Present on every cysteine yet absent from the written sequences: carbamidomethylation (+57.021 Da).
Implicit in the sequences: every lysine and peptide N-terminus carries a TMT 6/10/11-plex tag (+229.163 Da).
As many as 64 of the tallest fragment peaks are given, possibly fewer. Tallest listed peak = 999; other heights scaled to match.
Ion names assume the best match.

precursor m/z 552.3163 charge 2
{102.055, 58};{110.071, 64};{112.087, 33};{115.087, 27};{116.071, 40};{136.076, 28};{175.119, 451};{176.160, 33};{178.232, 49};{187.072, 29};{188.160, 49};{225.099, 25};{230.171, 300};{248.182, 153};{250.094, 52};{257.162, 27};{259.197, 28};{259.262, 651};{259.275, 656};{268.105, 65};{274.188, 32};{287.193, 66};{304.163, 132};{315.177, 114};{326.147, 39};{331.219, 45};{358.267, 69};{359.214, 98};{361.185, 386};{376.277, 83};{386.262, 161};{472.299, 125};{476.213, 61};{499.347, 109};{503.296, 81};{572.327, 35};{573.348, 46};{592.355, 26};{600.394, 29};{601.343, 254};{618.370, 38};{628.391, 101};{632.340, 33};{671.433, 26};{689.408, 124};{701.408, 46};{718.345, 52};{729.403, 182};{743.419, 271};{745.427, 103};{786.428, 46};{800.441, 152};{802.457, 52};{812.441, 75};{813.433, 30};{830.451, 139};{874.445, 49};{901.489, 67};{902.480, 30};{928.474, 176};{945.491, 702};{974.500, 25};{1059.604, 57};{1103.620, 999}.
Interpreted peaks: 175.119 [y1]; 230.171 [intact tag]; 601.343 [b3]; 729.403 [b4]; 830.451 [b5]; 472.299 [b2]; 745.427 [y6]; 359.214 [b1]; 503.296 [y4]; 812.441 [b5-H2O]; 102.055 [Imm-E]; 802.457 [a5]; 701.408 [a4]; 573.348 [a3]; 331.219 [a1]; 112.087 [Imm-R-NH3]; 632.340 [y5]; 274.188 [y2]; 257.162 [y2-NH3]
Peptide call: ELEQTVR, confident, 99%
Precursor mass error: -0.4 ppm
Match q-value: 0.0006
Protein: Heptaprenyl diphosphate synthase component 2 (hepT, P31114)
Organism: Bacillus subtilis
Neutral mass: 1102.618 Da
Order not shown by the fragments: none

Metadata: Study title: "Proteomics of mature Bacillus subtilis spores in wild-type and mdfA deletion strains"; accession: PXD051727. Biological source: Bacillus subtilis PY79. The sample: strain: PY79; material: mature spores; extract: high pH reversed-phase peptide fraction; fraction: 1. Cleavage enzyme: trypsin. Data acquired on Orbitrap Fusion.